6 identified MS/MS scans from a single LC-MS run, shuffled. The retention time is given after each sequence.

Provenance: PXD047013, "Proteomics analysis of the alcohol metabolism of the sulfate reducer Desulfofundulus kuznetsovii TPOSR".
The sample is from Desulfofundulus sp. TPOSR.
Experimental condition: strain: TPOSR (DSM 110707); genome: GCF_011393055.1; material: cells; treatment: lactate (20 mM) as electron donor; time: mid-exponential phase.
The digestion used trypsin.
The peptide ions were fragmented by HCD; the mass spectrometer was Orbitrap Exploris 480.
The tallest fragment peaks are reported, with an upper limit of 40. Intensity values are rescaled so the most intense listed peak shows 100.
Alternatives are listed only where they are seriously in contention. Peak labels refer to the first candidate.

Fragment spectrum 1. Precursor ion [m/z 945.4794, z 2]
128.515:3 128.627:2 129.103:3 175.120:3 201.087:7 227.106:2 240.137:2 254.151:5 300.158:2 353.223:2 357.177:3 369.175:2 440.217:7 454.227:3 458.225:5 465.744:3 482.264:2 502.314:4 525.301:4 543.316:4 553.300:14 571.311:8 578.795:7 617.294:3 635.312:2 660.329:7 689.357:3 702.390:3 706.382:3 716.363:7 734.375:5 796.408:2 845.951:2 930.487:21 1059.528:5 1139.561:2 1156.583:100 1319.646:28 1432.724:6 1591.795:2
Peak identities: 175.120 -> y1, 502.314 -> y4, 702.390 -> y6, 930.487 -> y8, 465.744 -> y8^2+, 1059.528 -> y9, 1156.583 -> y10, 578.795 -> y10^2+, 1319.646 -> y11, 660.329 -> y11^2+, 1432.724 -> y12, 201.087 -> b2, 300.158 -> b3, 357.177 -> b4, 458.225 -> b5, 571.311 -> b6, 734.375 -> b7, 1139.561 -> y10-17, 440.217 -> b5-18, 553.300 -> b6-18, 716.363 -> b7-18, 543.316 -> a6, 706.382 -> a7
Shortlist:
1. AEVGTLYPEPMAEAQKR	0.99
Eluted at 27.3 min

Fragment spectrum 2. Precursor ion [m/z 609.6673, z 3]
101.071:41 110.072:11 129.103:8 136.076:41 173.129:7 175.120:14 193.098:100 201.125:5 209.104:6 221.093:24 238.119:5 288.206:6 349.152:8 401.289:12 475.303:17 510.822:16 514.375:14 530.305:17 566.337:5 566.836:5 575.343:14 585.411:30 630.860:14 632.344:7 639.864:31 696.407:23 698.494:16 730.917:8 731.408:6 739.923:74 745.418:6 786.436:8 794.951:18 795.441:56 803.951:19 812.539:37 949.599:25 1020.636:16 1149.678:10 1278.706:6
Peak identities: 175.120 -> y1, 288.206 -> y2, 401.289 -> y3, 514.375 -> y4, 585.411 -> y5, 698.494 -> y6, 812.539 -> y7, 949.599 -> y8, 475.303 -> y8^2+, 1020.636 -> y9, 510.822 -> y9^2+, 1149.678 -> y10, 575.343 -> y10^2+, 639.864 -> y11^2+, 696.407 -> y12^2+, 739.923 -> y13^2+, 803.951 -> y14^2+, 221.093 -> b2, 349.152 -> b3, 566.337 -> y10-18^2+, 630.860 -> y11-18^2+, 730.917 -> y13-18^2+, 731.408 -> y13-17^2+, 794.951 -> y14-18^2+, 795.441 -> y14-17^2+, 193.098 -> a2, 173.129 -> int(SL-28), 201.125 -> int(SL), 209.104 -> int(AH), 101.071 -> imm. Q, 110.072 -> imm. H, 136.076 -> imm. Y, 566.836 -> y10-18^2+ iso1
Shortlist:
1. GYQSLEEAHNIAILLR	0.99
Eluted at 34.5 min

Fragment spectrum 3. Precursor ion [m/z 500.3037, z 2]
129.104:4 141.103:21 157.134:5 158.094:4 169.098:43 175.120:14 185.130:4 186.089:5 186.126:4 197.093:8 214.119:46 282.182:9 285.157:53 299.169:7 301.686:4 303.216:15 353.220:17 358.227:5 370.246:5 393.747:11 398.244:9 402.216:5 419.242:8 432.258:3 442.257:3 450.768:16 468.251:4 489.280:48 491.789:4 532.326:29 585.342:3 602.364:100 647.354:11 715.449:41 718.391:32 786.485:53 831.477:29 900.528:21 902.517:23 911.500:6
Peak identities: 175.120 -> y1, 303.216 -> y2, 432.258 -> y3, 489.280 -> y4, 602.364 -> y5, 301.686 -> y5^2+, 715.449 -> y6, 358.227 -> y6^2+, 786.485 -> y7, 393.747 -> y7^2+, 900.528 -> y8, 450.768 -> y8^2+, 214.119 -> b2, 285.157 -> b3, 398.244 -> b4, 158.094 -> y1-17, 585.342 -> y5-17, 442.257 -> y8-17^2+, 197.093 -> b2-17, 186.126 -> a2, 370.246 -> a4, 491.789 -> parent-17^2+, 157.134 -> int(AI-28), 185.130 -> int(AI), 186.089 -> int(NA)
Shortlist:
1. VNAIIGEKR	0.99
Eluted at 37.1 min

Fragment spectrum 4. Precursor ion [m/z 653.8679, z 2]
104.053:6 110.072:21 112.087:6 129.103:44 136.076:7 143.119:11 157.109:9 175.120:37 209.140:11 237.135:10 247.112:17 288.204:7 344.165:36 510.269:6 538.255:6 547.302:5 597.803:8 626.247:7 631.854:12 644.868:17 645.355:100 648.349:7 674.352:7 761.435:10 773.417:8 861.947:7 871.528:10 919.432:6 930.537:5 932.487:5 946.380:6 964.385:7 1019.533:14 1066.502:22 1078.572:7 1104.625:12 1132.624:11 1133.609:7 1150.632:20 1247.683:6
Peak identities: 175.120 -> y1, 288.204 -> y2, 930.537 -> y9, 1150.632 -> y11, 547.302 -> b5, 648.349 -> b6, 761.435 -> b7, 1019.533 -> b10, 510.269 -> b10^2+, 1132.624 -> b11, 157.109 -> y1-18, 1133.609 -> y11-17, 1104.625 -> a11, 644.868 -> parent-18^2+, 645.355 -> parent-17^2+, 112.087 -> imm. R-17, 136.076 -> imm. Y
Shortlist:
1. RGYGITLGNSLR	0.99
Eluted at 22.8 min

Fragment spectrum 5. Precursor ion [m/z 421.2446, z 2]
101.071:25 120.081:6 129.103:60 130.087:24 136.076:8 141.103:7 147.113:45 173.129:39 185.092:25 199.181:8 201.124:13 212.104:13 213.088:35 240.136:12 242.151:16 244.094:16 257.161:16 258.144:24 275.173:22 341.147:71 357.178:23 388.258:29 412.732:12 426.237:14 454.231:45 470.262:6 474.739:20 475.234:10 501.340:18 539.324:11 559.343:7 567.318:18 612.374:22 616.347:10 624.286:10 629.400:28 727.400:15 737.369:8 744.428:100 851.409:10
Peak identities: 147.113 -> y1, 275.173 -> y2, 388.258 -> y3, 501.340 -> y4, 629.400 -> y5, 744.428 -> y6, 213.088 -> b2, 341.147 -> b3, 454.231 -> b4, 567.318 -> b5, 129.103 -> y1-18, 130.087 -> y1-17, 257.161 -> y2-18, 258.144 -> y2-17, 612.374 -> y5-17, 727.400 -> y6-17, 185.092 -> a2, 426.237 -> a4, 539.324 -> a5, 412.732 -> parent-17^2+, 242.151 -> int(QI), 244.094 -> int(DQ), 357.178 -> int(DQI), 470.262 -> int(DQIL), 101.071 -> imm. Q
Shortlist:
1. PDQILQK	0.99
Eluted at 27.3 min

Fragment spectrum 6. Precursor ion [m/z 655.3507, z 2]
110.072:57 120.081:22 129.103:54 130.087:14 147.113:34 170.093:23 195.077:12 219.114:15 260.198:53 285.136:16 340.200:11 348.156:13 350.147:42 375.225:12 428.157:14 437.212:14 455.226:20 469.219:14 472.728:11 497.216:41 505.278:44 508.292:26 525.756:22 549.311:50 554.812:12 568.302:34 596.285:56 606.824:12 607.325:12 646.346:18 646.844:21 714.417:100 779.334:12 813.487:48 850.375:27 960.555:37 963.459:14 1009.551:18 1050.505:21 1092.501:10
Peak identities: 147.113 -> y1, 260.198 -> y2, 375.225 -> y3, 714.417 -> y6, 813.487 -> y7, 960.555 -> y8, 549.311 -> y9^2+, 606.824 -> y10^2+, 350.147 -> b3, 497.216 -> b4, 596.285 -> b5, 1050.505 -> b9, 525.756 -> b9^2+, 129.103 -> y1-18, 130.087 -> y1-17, 195.077 -> b2-18, 469.219 -> a4, 646.346 -> parent-18^2+, 646.844 -> parent-17^2+, 285.136 -> int(HF), 340.200 -> int(PNK), 455.226 -> int(PNKD), 110.072 -> imm. H, 120.081 -> imm. F, 607.325 -> y10^2+ iso1
Shortlist:
1. PDHFVPNKDIK	0.99
Eluted at 24.1 min